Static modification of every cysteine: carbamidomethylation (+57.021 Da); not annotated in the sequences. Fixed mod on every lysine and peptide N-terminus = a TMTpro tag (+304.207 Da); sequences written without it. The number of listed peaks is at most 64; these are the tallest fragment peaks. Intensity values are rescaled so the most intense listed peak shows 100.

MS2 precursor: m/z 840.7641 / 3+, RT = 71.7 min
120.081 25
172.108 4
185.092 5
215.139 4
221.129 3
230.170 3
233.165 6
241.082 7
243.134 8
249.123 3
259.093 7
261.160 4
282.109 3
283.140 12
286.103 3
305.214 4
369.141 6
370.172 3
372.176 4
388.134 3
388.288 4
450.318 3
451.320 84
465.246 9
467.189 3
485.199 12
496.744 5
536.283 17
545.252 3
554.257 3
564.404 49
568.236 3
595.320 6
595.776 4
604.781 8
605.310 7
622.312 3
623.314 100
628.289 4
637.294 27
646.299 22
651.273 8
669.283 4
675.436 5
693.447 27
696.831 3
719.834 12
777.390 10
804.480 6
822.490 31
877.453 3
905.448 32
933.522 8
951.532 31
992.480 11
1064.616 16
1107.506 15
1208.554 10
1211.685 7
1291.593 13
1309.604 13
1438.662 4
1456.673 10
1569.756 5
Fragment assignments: 451.32 is y(1), 564.40 is y(2), 693.45 is y(3), 822.49 is y(4), 951.53 is y(5), 1064.62 is y(6), 1211.69 is y(7), 465.25 is b(1), 536.28 is b(2), 623.31 is b(3), 777.39 is b(5), 905.45 is b(6), 992.48 is b(7), 1107.51 is b(8), 1208.55 is b(9), 1309.60 is b(10), 1456.67 is b(11), 1569.76 is b(12), 675.44 is y(3)-H2O, 804.48 is y(4)-H2O, 933.52 is y(5)-H2O, 605.31 is b(3)-H2O, 1291.59 is b(10)-H2O, 1438.66 is b(11)-H2O, 595.32 is a(3), 877.45 is a(6), 185.09 is int. SP, 215.14 is int. LE-CO, 221.13 is int. TF-CO, 233.17 is int. FL-CO, 241.08 is int. EE-H2O, 243.13 is int. LE, 249.12 is int. TF, 259.09 is int. EE, 261.16 is int. FL, 283.14 is int. PGQ, 370.17 is int. SPGQ, 372.18 is int. LEE, 388.13 is int. EEE, 485.20 is int. PGQSD, 120.08 is imm F, 305.21 is cleaved tag
Matches: {"CASPGQSDTTFLEEELK": "secure"}
Mods: only the fixed ones; Molecular formula: C96[13C]14H176N22[15N]4O38S; Calculated monoisotopic mass: 2519.2711 Da; Share of listed intensity explained: 82%; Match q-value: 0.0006; Species: Mus musculus; Observed mass: 2519.270 Da; Cleavage: one end was not made by the enzyme

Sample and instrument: The origin of the sample is Mus musculus. Conditions of this sample: extract: streptavidin-enriched biotinylated proteins; fraction: fraction 3. The proteins underwent trypsin digestion. Note that fragmentation was by HCD.